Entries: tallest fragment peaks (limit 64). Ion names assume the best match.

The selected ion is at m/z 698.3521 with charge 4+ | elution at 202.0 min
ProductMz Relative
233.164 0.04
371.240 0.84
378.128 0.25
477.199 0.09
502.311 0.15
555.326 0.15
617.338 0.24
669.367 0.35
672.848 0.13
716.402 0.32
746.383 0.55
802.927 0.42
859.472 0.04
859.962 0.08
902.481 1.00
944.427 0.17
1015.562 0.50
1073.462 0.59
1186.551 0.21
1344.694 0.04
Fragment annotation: 371.240 b3, 378.128 internal FDD, 477.199 internal FDDV, 502.311 y4, 555.326 b5, 617.338 y5, 669.367 b6, 672.848 y11++, 716.402 y6, 746.383 y12++, 802.927 y13++, 859.472 y14++, 902.481 y7, 944.427 b8, 1015.562 y8, 1073.462 b9, 1186.551 b10, 1344.694 y11
Ranked matches:
1) RLTPSNC[Carbamidomethyl]DELLFDDVIWVDQAKR, probability 99%
Calculated mass: 2789.3807 Da; Protein's organism: Pseudomonas putida; Observed mass: 2789.379 Da; Order taken from the database: R1-T3, P4-S5, C7-D8, D13-V15, Q20-R23

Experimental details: Species of origin: Pseudomonas putida KT2440. The sample: strain: PaW85 (KT2440 isogenic); material: whole cells; genotype: truA deletion; medium: M9 glucose + casamino acids; time: mid-log phase. Digestion of the proteins employed trypsin. MS instrument: LTQ Orbitrap XL.